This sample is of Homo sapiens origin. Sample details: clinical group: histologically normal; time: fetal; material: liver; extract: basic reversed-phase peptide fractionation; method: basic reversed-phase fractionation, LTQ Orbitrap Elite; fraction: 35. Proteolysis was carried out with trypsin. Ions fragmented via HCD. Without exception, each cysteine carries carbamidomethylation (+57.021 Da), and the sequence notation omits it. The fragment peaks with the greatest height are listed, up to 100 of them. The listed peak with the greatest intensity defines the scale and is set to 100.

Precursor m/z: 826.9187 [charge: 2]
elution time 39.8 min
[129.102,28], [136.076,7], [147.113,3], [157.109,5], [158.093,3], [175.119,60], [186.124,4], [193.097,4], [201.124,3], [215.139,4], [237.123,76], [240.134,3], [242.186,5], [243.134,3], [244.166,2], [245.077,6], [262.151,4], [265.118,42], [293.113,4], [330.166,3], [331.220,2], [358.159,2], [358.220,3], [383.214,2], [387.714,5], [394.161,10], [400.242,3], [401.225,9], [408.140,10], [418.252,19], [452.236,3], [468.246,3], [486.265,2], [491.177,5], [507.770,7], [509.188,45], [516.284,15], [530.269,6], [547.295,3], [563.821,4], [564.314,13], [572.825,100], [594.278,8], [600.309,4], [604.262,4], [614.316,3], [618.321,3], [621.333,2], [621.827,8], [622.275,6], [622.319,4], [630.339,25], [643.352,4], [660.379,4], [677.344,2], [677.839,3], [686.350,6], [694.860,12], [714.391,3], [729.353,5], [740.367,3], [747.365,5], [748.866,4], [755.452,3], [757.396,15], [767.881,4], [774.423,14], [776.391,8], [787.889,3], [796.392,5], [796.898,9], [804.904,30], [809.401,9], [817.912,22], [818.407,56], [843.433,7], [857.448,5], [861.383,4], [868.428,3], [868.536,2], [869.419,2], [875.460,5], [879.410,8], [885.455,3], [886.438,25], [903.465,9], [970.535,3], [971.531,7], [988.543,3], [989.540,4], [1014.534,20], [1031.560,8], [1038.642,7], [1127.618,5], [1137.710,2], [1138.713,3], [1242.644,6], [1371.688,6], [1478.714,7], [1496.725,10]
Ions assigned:
- 175.119: y1 +R
- 331.220: y2 +R
- 418.252: y3 +S
- 547.295: y4 +E
- 660.379: y5 +L
- 774.423: y6 +N
- 387.714: y6²⁺
- 903.465: y7 +E
- 452.236: y7²⁺
- 1031.560: y8 +K
- 516.284: y8²⁺
- 572.825: y9²⁺ +I
- 630.339: y10²⁺ +D
- 694.860: y11²⁺ +E
- 776.391: y12²⁺ +Y
- 265.118: b2 +TY
- 394.161: b3 +E
- 509.188: b4 +D
- 622.275: b5 +I
- 879.410: b7 +KE
- 1478.714: b12
- 157.109: y1-H2O
- 158.093: y1-NH3
- 400.242: y3-H2O
- 401.225: y3-NH3
- 530.269: y4-NH3
- 643.352: y5-NH3
- 757.396: y6-NH3
- 885.455: y7-H2O
- 886.438: y7-NH3
- 1014.534: y8-NH3
- 507.770: y8-NH3²⁺
- 1127.618: y9-NH3
- 563.821: y9-H2O²⁺
- 564.314: y9-NH3²⁺
- 1242.644: y10-NH3
- 621.333: y10-H2O²⁺
- 621.827: y10-NH3²⁺
- 1371.688: y11-NH3
- 686.350: y11-NH3²⁺
- 767.881: y12-NH3²⁺
- 491.177: b4-H2O
- 604.262: b5-H2O
- 237.123: a2
- 594.278: a5
- 817.912: precursor-H2O²⁺
- 818.407: precursor-NH3²⁺
- 215.139: internal LE-CO
- 242.186: internal IK
- 243.134: internal LE
- 245.077: internal ED
- 293.113: internal YE
- 330.166: internal LES
- 358.159: internal EDI
- 408.140: internal YED
- 486.265: internal LESR
- 136.076: Imm-Y
ID: TYEDIKENLESRR
How sure: 99%
Other contenders: none
Formula: C69H113N21O26 | Theoretical neutral mass: 1651.8166 Da | Mass error: +3.8 ppm | Residues the ladder does not order: none